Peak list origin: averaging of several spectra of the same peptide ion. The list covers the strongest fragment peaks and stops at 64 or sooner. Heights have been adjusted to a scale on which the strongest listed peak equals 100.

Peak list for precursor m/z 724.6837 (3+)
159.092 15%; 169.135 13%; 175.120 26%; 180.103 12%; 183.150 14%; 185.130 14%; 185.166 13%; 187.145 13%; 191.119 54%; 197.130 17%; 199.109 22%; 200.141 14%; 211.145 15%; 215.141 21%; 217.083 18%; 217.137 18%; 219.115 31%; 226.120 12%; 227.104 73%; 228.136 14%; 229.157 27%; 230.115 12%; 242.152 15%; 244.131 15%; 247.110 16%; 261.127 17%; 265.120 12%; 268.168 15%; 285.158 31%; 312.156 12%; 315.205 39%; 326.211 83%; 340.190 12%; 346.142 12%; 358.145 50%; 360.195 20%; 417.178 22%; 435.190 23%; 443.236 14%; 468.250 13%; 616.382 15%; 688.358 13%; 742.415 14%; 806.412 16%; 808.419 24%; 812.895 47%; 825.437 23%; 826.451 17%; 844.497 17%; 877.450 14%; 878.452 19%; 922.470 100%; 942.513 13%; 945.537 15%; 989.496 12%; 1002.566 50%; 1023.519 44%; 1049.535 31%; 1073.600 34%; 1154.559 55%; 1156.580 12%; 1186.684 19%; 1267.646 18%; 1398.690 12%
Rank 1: AFDTLPEMIMTPHQAWQR
Match probability: 0.99
Formula: C97H146N26O27S2; Calculated monoisotopic mass: 2171.0292 Da; Intensity explained: 35%; Bond coverage: 10 of 17; Protein's organism: Escherichia coli
Fragment ions:
159.092 15% = imm W; 169.135 13% = unassigned; 175.120 26% = y1; 180.103 12% = unassigned; 183.150 14% = unassigned; 185.130 14% = unassigned; 185.166 13% = unassigned; 187.145 13% = unassigned; 191.119 54% = a2; 197.130 17% = unassigned; 199.109 22% = unassigned; 200.141 14% = unassigned; 211.145 15% = unassigned; 215.141 21% = unassigned; 217.083 18% = unassigned; 217.137 18% = unassigned; 219.115 31% = b2; 226.120 12% = unassigned; 227.104 73% = unassigned; 228.136 14% = unassigned; 229.157 27% = unassigned; 230.115 12% = unassigned; 242.152 15% = unassigned; 244.131 15% = unassigned; 247.110 16% = unassigned; 261.127 17% = unassigned; 265.120 12% = unassigned; 268.168 15% = unassigned; 285.158 31% = unassigned; 312.156 12% = unassigned; 315.205 39% = unassigned; 326.211 83% = unassigned; 340.190 12% = int. LPE; 346.142 12% = unassigned; 358.145 50% = int. PEM; 360.195 20% = unassigned; 417.178 22% = b4-H2O; 435.190 23% = b4; 443.236 14% = int. IMTP; 468.250 13% = unassigned; 616.382 15% = unassigned; 688.358 13% = y5; 742.415 14% = unassigned; 806.412 16% = unassigned; 808.419 24% = unassigned; 812.895 47% = y13^2; 825.437 23% = unassigned; 826.451 17% = unassigned; 844.497 17% = unassigned; 877.450 14% = unassigned; 878.452 19% = unassigned; 922.470 100% = y7; 942.513 13% = unassigned; 945.537 15% = unassigned; 989.496 12% = unassigned; 1002.566 50% = unassigned; 1023.519 44% = y8; 1049.535 31% = unassigned; 1073.600 34% = unassigned; 1154.559 55% = y9; 1156.580 12% = unassigned; 1186.684 19% = unassigned; 1267.646 18% = y10; 1398.690 12% = y11

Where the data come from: Organism of origin: Escherichia coli. Fragmented using HCD.